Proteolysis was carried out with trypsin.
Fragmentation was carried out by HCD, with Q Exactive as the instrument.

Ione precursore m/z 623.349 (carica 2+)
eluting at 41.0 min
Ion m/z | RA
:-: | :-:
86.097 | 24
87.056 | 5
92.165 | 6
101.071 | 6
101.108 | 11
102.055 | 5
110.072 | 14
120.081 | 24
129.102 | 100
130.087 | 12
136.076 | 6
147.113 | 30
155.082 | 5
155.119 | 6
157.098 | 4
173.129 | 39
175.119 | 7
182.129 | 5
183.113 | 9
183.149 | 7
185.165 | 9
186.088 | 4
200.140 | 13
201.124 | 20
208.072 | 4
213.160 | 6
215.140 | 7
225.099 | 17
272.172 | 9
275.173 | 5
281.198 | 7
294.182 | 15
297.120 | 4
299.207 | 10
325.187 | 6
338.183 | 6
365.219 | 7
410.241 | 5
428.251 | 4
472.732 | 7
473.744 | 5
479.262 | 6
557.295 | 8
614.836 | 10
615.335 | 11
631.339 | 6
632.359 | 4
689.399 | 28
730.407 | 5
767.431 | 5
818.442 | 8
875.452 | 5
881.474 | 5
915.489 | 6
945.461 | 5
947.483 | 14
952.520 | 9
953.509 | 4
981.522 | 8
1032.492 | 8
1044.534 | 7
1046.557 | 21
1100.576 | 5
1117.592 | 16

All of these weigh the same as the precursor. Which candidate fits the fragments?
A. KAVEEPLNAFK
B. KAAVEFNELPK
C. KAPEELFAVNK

A: KAVEEPLNAFK. Number of matched b and y ions: 16 for A, 4 for B and 4 for C.

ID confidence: 99%
Matched peaks: 86.097: imm(L/I), 87.056: imm(N), 101.108: a_1, 102.055: imm(E), 120.081: imm(F), 129.102: y_1-H2O, 130.087: y_1-NH3, 147.113: y_1, 182.129: b_2-H2O, 183.113: b_2-NH3, 186.088: int(NA), 200.140: b_2, 281.198: b_3-H2O, 294.182: y_2, 299.207: b_3, 325.187: int(PLN), 365.219: y_3, 410.241: b_4-H2O, 428.251: b_4, 479.262: y_4, 557.295: b_5, 614.836: precursor-NH3(2+), 615.335: precursor-NH3(2+)+i, 689.399: y_6, 767.431: b_7, 818.442: y_7, 881.474: b_8, 947.483: y_8, 952.520: b_9, 1046.557: y_9, 1117.592: y_10